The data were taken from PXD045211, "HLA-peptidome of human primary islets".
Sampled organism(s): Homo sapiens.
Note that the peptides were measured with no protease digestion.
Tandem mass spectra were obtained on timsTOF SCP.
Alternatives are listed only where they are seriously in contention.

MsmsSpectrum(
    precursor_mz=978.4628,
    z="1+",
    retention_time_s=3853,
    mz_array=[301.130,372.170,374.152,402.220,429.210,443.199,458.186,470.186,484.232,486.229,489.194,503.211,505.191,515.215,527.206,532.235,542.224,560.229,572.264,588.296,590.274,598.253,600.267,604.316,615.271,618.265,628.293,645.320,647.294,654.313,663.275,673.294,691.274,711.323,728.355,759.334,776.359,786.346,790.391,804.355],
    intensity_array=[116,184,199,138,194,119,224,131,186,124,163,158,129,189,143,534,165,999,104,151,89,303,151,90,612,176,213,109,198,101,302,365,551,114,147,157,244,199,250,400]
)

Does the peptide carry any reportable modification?
No.

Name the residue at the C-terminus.
Valine, written V.

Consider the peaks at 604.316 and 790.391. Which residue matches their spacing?
The gap amounts to 186.075; the matching residue is tryptophan (W) at residue mass 186.079.

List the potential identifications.
GMWGGAMLGV (confidence 99%)

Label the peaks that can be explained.
301.130,WGG internal
372.170,WGGA internal
489.194,b5
532.235,a6
542.224,b6-H2O
560.229,b6
604.316,y7
663.275,a7
691.274,b7
776.359,a8
786.346,b8-H2O
790.391,y8
804.355,b8